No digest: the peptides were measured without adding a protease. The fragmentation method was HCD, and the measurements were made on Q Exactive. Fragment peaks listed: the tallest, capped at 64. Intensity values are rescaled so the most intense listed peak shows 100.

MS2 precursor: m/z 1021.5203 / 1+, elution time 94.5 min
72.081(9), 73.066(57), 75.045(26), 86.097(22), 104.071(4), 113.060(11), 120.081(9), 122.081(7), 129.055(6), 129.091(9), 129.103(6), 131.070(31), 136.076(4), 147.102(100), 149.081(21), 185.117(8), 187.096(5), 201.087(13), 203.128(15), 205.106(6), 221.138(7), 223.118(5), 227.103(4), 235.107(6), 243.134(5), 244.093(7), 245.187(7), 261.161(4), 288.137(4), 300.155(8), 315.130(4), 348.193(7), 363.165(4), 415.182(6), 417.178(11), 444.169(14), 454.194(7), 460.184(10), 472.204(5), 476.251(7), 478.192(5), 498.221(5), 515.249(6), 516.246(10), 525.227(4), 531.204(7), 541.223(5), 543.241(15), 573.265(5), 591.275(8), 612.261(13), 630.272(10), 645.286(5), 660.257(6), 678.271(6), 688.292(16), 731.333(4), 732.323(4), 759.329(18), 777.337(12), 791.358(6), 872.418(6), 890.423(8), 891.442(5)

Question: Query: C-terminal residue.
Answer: Leucine or isoleucine, written L/I.

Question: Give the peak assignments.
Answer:
245.187	y2 +LL
201.087	b2 +AE
300.155	b3 +V
415.182	b4 +D
472.204	b5 +G
543.241	b6 +A
630.272	b7 +S
777.337	b8 +F
890.423	b9 +L
454.194	b5-H2O
525.227	b6-H2O
612.261	b7-H2O
759.329	b8-H2O
872.418	b9-H2O
515.249	a6
244.093	DGA internal
348.193	SFL internal
363.165	GASF internal
72.081	immonium V
86.097	immonium L/I
120.081	immonium F

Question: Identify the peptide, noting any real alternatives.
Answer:
1) AEVDGASFLL - very high

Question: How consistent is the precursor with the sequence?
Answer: Computed m/z 1021.5201, giving +0.2 ppm error.

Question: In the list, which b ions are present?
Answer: b2, b3, b4, b5, b6, b7, b8 and b9.

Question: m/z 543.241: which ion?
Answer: That peak, m/z 543.241, is b6: the first 6 residues (AEVDGA), charge 1+.